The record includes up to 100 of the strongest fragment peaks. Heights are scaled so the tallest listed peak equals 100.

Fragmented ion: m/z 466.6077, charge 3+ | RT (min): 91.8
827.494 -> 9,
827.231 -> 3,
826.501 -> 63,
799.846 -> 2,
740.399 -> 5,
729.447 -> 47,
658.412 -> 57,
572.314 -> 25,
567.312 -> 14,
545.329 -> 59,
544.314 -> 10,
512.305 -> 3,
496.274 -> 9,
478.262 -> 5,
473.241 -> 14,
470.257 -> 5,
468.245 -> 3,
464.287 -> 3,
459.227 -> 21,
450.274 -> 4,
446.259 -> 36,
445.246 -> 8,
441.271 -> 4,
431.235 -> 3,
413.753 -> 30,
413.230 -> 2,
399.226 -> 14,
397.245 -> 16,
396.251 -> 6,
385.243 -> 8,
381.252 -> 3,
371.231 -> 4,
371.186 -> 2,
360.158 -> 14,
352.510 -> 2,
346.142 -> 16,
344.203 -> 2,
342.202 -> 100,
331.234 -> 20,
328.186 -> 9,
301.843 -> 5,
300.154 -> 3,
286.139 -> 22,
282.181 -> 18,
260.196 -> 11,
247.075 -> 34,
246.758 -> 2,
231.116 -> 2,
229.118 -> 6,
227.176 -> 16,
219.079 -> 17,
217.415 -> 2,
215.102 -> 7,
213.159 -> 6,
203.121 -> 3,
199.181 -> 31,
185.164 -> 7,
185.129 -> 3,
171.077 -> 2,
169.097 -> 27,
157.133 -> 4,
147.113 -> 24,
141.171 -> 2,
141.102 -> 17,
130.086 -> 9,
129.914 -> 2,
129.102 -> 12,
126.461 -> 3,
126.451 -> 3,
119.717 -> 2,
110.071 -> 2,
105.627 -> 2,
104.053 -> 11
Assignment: LLDMVPALVDAIK
ID confidence: 0.99
Formula: C64H112N14O18S
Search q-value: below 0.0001
Protein: Ankyrin repeat protein nuc-2 (SMACR_06722, A0A8S8ZSB0)
Protein positions: 999-1011
Species: Sordaria macrospora
Neutral mass: 1396.801 Da
Order taken from the database: none
Matched peaks:
y1	147.113
y2	260.196
y3	331.234
y4	446.259
y5	545.329
y6	658.412
y7	729.447
y8	826.501
y8^2+	413.753
b2	227.176
b3	342.202
b4	473.241
b5	572.314
b7	740.399
y1-H2O	129.102
y1-NH3	130.086
a2	199.181
a4	445.246
a5	544.314
internal-PA-CO	141.102
internal-AL-CO	157.133
internal-PA	169.097
internal-AL	185.129
internal-LV-CO	185.164
internal-MV-CO	203.121
internal-LV	213.159
internal-VD	215.102
internal-DM-CO	219.079
internal-LD	229.118
internal-MV	231.116
internal-DM	247.075
internal-PAL	282.181
internal-VDA	286.139
internal-DAI	300.154
internal-LVD	328.186
internal-DMV	346.142
internal-LDM	360.158
internal-VPAL	381.252
internal-ALVD	399.226
internal-LDMV	459.227
internal-PALVD	496.274
internal-PALVDA	567.312
immonium M	104.053

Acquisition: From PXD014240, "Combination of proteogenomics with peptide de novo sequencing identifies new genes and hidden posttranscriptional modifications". organism=Sordaria macrospora. Conditions of this sample: strain: R19027 (wild type); genotype: wild type; genome: PRJNA391581; material: mycelium; time: 7 days; medium: BMM liquid medium; method: trypsin digestion, pH 8. Proteins were proteolysed with trypsin.